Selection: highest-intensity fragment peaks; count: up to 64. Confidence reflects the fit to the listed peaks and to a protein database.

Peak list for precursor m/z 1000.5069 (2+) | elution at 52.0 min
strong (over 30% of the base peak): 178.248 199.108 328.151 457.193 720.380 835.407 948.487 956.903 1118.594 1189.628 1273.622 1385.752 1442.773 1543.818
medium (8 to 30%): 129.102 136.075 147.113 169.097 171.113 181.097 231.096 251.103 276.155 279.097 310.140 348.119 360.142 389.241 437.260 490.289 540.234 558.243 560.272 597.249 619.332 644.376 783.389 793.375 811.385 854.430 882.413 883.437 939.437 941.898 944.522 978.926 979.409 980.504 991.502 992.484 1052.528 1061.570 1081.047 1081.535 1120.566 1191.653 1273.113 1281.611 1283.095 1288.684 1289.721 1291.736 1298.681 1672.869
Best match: PTEETGPVAGILDTETLEK
P(correct): 99%
Also possible: -
PTMs: none
Molecular formula: C86H142N20O34
Bond coverage: 17 of 18
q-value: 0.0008
Peptide ends: one end was not made by the enzyme
Explained peaks: 1118.594 -> y10 | 1189.628 -> y11 | 1442.773 -> y14 | 1385.752 -> y13 | 457.193 -> b4 | 1543.818 -> y15 | 948.487 -> y8 | 835.407 -> y7 | 720.380 -> y6 | 199.108 -> b2 | 328.151 -> b3 | 310.140 -> b3-H2O | 540.234 -> b5-H2O | 597.249 -> b6-H2O | 490.289 -> y4 | 171.113 -> a2 | 811.385 -> b8 | 783.389 -> a8 | 558.243 -> b5 | 360.142 -> int TEE | 1052.528 -> b11 | 882.413 -> b9 | 181.097 -> b2-H2O | 1672.869 -> y16 | 939.437 -> b10 | 991.502 -> parent-H2O++ | 793.375 -> b8-H2O | 619.332 -> y5 | 276.155 -> y2 | 1061.570 -> y9 | 231.096 -> int TE | 389.241 -> y3 | 147.113 -> y1 | 129.102 -> y1-H2O | 854.430 -> a9 | 1288.684 -> y12

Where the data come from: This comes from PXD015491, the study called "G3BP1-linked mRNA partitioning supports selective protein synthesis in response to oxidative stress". The material is from Homo sapiens. The sample: strain: PC-3; material: cells; extract: streptavidin pull-down of APEX-biotinylated proteins; silac mix: light empty-vector APEX control and heavy APEX-G3BP1. Proteins were proteolysed with trypsin. Instrument: Orbitrap Fusion Lumos; fragmentation: HCD.